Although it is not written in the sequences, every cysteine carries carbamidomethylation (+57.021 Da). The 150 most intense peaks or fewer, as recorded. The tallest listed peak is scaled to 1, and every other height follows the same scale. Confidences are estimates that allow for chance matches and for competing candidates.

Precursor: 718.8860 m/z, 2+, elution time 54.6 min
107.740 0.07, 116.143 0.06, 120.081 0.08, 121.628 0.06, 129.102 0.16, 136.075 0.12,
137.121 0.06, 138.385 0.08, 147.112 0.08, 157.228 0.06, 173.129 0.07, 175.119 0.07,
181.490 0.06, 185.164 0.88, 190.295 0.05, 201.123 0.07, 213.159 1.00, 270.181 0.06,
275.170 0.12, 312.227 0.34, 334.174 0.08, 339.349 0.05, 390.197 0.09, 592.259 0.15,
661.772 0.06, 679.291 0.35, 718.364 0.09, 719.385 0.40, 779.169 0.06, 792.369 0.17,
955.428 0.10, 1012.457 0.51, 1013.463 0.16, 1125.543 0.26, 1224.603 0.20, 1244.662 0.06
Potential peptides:
1) IVVIGYISSDDQK (confidence 0.99)
Modified residues: none
Explained intensity: 78%
Bonds covered: 10 of 12
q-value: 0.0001
Protein: Protein disulfide-isomerase (ASPBRDRAFT_191653, A0A1L9UUR7)
Protein's organism: Aspergillus brasiliensis
Order not fixed by the main ion series: I1-V2, S9-D10
Fragment annotation: 213.159 is b2, 185.164 is a2, 1012.457 is y9, 679.291 is y6, 312.227 is b3, 1125.543 is y10, 1224.603 is y11, 792.369 is y7, 129.102 is y1-H2O, 1013.463 is y9 isotope, 592.259 is y5, 275.170 is y2, 136.075 is imm. Y, 955.428 is y8, 390.197 is y3, 147.112 is y1, 334.174 is internal IGY, 173.129 is internal IS-CO, 201.123 is internal IS, 270.181 is internal VIG

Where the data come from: The sample is from Aspergillus brasiliensis CBS 101740. Conditions of this sample: strain: CBS 101740; material: conidia; treatment: untreated control; dose: 0 J/cm2. Protease used: trypsin. Instrument for these spectra: Q Exactive HF.